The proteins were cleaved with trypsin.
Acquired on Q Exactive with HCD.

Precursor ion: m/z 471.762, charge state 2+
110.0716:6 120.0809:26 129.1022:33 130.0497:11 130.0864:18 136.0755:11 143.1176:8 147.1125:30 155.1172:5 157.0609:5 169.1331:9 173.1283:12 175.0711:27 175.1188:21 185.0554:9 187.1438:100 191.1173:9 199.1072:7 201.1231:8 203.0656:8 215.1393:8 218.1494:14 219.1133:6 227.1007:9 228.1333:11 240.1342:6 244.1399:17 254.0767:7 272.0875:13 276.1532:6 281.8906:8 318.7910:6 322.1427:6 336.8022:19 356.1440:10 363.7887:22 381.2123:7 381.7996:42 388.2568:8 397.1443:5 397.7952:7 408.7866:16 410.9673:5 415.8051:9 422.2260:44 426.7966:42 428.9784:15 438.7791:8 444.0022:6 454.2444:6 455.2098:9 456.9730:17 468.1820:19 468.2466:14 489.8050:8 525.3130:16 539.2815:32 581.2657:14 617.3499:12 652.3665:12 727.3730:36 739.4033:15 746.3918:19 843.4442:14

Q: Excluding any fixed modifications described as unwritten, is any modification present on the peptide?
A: No.

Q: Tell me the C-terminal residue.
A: It is lysine (K).

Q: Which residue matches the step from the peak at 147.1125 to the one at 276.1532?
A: The residue matching the gap of 129.0407 is glutamate (E), residue mass 129.0426.

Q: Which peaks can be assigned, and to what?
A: y1 at 147.1125, y2 at 276.1532, y5 at 617.3499, y6 at 746.3918, y7 at 843.4442, y7++ at 422.2260, b4 at 455.2098, y1-H2O at 129.1022, y1-NH3 at 130.0864, a2 at 169.1331

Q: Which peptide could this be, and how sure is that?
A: VPEEVLEK
Reliability: good, 95%

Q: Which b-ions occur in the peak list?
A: b4.

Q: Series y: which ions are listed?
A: y1, y2, y5, y6 and y7.

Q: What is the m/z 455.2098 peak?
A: The annotation at m/z 455.2098 is b4, which stands for the first 4 residues (VPEE), charge 1+.